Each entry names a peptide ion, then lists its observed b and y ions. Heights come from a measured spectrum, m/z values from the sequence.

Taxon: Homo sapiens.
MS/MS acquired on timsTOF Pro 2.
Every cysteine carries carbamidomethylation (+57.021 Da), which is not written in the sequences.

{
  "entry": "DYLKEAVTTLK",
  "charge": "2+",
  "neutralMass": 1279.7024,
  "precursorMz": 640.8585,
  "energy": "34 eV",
  "productMz": [260.1969, 279.0975, 361.2445, 392.1816, 462.2922, 520.2766, 561.3607, 632.3978, 649.3192, 720.3563, 761.4404, 819.4247, 889.5353, 920.4724, 1002.6194],
  "h": [74, 77, 65, 66, 50, 66, 77, 73, 37, 47, 100, 34, 47, 79, 82],
  "label": ["y2", "b2", "y3", "b3", "y4", "b4", "y5", "y6", "b5", "b6", "y7", "b7", "y8", "b8", "y9"]
}

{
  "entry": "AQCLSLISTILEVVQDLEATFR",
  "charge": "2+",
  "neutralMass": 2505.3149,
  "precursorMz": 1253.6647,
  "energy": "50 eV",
  "productMz": [360.1336, 673.3338, 786.4178, 979.4843, 1419.7478],
  "h": [71, 100, 24, 93, 24],
  "label": ["b3", "b6", "b7", "y8", "y12"]
}

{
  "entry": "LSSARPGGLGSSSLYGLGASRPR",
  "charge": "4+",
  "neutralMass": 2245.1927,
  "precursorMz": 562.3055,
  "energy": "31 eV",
  "productMz": [407.2381, 448.7511, 488.7698, 515.3049, 545.3118, 632.3439, 643.3634, 675.8599, 704.3706, 726.3893, 760.9126, 813.4689, 839.4734, 866.4548, 866.4604, 1023.5456, 1070.5588],
  "h": [60, 51, 12, 25, 100, 27, 29, 24, 76, 12, 26, 14, 14, 25, 55, 34, 27],
  "label": ["y8(2+)", "b10(2+)", "y9(2+)", "y4", "y10(2+)", "y12(2+)", "y6", "y13(2+)", "y14(2+)", "b8", "y15(2+)", "y8", "b9", "b19(2+)", "y18(2+)", "y21(2+)", "b12"]
}

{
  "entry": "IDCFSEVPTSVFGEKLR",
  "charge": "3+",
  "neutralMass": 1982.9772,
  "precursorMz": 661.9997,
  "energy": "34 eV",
  "productMz": [229.1183, 375.2189, 389.1489, 468.2691, 518.7929, 567.3193, 602.3621, 623.2494, 724.8908, 749.4304, 798.4250, 848.4988, 1036.5786, 1133.6313, 1232.6997],
  "h": [68, 16, 58, 27, 54, 70, 65, 72, 51, 59, 31, 28, 12, 100, 42],
  "label": ["b2", "y6(2+)", "b3", "y8(2+)", "y9(2+)", "y10(2+)", "y5", "b5", "y13(2+)", "y6", "y14(2+)", "y7", "y9", "y10", "y11"]
}

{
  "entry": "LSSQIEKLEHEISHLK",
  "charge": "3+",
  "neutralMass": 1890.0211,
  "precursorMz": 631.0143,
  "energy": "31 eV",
  "productMz": [201.1234, 260.1969, 397.2558, 416.2140, 432.2403, 484.2878, 583.3142, 597.3719, 617.3511, 647.8355, 681.8724, 726.4145, 738.4145, 747.8936, 786.4356, 802.4437, 816.4230, 845.9598, 863.4734, 889.4758, 992.5160, 1105.6000, 1233.6949, 1294.6637, 1362.7375],
  "h": [11, 29, 46, 59, 39, 59, 100, 62, 41, 46, 22, 93, 29, 41, 14, 99, 46, 11, 11, 37, 27, 49, 11, 12, 11],
  "label": ["b2", "y2", "y3", "b4", "y7(2+)", "y4", "b10(2+)", "y5", "y10(2+)", "b11(2+)", "y11(2+)", "y6", "y12(2+)", "b13(2+)", "b7", "y13(2+)", "b14(2+)", "y14(2+)", "y7", "y15(2+)", "y8", "y9", "y10", "b11", "y11"]
}

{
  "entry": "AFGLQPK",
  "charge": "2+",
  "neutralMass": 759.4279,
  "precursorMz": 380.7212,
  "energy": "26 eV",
  "productMz": [244.1656, 276.1343, 372.2242, 542.3297, 689.3981],
  "h": [100, 64, 13, 67, 14],
  "label": ["y2", "b3", "y3", "y5", "y6"]
}

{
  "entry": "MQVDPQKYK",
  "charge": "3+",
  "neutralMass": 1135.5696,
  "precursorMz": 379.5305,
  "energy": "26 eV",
  "productMz": [260.1064, 310.1761, 332.1949, 359.1747, 438.2711, 439.2425, 474.2017, 503.2718, 566.3297, 663.3824],
  "h": [8, 30, 56, 20, 19, 21, 43, 27, 52, 100],
  "label": ["b2", "y2", "y5(2+)", "b3", "y3", "y7(2+)", "b4", "y8(2+)", "y4", "y5"]
}

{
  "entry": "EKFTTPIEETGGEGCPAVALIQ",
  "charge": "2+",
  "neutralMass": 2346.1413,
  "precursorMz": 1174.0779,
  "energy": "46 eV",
  "productMz": [260.1605, 373.2445, 444.2816, 543.3501, 607.3086, 711.4399, 817.4454, 871.4706, 928.4921, 946.4880, 1171.5776, 1176.5782, 1233.5997, 1272.6252, 1419.6638],
  "h": [91, 100, 84, 20, 20, 18, 96, 18, 24, 55, 64, 20, 82, 38, 69],
  "label": ["y2", "y3", "y4", "y5", "b5", "y7", "b7", "y8", "y9", "b8", "y12", "b10", "b11", "y13", "b13"]
}

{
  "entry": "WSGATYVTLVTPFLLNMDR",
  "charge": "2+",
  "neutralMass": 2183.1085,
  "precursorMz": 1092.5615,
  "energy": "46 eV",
  "productMz": [274.1186, 331.1401, 402.1772, 535.2293, 648.3134, 666.2882, 765.3566, 908.4658, 979.4883, 1005.5186, 1078.5568, 1106.5663, 1179.6045, 1205.6348, 1318.7188, 1419.7665, 1518.8348],
  "h": [54, 79, 71, 54, 100, 27, 58, 54, 92, 75, 73, 90, 62, 42, 50, 73, 23],
  "label": ["b2", "b3", "b4", "y4", "y5", "b6", "b7", "y7", "b9", "y8", "b10", "y9", "b11", "y10", "y11", "y12", "y13"]
}

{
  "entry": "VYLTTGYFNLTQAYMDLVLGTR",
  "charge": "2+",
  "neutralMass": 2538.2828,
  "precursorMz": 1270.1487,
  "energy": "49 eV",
  "productMz": [333.1881, 446.2722, 578.3184, 798.4033, 904.4921, 945.4716, 1067.5554, 1138.5925, 1172.5986, 1367.6987],
  "h": [49, 15, 18, 58, 16, 100, 51, 58, 16, 15],
  "label": ["y3", "y4", "b5", "b7", "y8", "b8", "y9", "y10", "b10", "y12"]
}

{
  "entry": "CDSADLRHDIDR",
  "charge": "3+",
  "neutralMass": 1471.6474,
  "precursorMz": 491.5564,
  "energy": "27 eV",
  "productMz": [276.0649, 290.1459, 363.0969, 403.2299, 462.7541, 518.2569, 520.2676, 555.7861, 599.3022, 649.7751, 655.3158, 656.8157, 818.3461],
  "h": [36, 27, 48, 50, 100, 55, 67, 45, 49, 33, 32, 83, 29],
  "label": ["b2", "y2", "b3", "y3", "y7(2+)", "y4", "y8(2+)", "y9(2+)", "y10(2+)", "b11(2+)", "y5", "y11(2+)", "b7"]
}

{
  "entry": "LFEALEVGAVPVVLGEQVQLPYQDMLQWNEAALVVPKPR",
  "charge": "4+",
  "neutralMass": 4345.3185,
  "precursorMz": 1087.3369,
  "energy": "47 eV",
  "productMz": [390.2024, 497.3195, 596.3879, 808.5403, 998.0276, 1128.0857, 1184.6277, 1455.2526, 1659.3894],
  "h": [57, 28, 66, 40, 96, 100, 19, 21, 19],
  "label": ["b3", "y4", "y5", "y7", "y17(2+)", "y19(2+)", "y20(2+)", "y25(2+)", "y29(2+)"]
}